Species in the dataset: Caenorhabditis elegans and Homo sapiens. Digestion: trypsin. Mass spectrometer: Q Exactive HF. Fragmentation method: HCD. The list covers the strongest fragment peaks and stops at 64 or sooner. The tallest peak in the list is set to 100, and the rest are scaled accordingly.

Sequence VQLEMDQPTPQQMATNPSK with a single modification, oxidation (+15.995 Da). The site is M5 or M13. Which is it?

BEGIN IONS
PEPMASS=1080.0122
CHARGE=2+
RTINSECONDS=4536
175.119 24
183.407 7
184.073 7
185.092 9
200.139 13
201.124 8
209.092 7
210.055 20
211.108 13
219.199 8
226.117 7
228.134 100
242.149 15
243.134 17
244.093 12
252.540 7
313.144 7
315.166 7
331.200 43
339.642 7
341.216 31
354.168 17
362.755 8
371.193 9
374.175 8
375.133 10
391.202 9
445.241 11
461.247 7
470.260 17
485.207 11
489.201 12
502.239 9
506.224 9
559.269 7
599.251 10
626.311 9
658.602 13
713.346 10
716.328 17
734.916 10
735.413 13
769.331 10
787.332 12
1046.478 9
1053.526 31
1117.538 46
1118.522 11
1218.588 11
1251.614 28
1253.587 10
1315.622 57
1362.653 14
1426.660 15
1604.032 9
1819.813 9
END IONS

The modification lies on M13, hence VQLEMDQPTPQQM[Oxidation]ATNPSK. When tested against b6 at 716.328, y10 at 1117.538 and y12 at 1315.622, the placement at M13 holds and the placement at M5 does not.

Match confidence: 0.99
Fragment matches: 185.09 -> int(PS); 200.14 -> a2; 211.11 -> b2-NH3; 226.12 -> int(QP); 228.13 -> b2; 242.15 -> int(QL); 243.13 -> int(LE); 244.09 -> int(DQ); 331.20 -> y3; 341.22 -> b3; 371.19 -> int(QLE); 374.18 -> int(LEM); 375.13 -> int(MDQ); 445.24 -> y4; 470.26 -> b4; 489.20 -> int(LEMD); 502.24 -> y9-NH3++; 559.27 -> y10++; 713.35 -> y13-H2O++; 716.33 -> b6; 1053.53 -> y10-CH4SO; 1117.54 -> y10; 1218.59 -> y11; 1315.62 -> y12; 1426.66 -> y13-NH3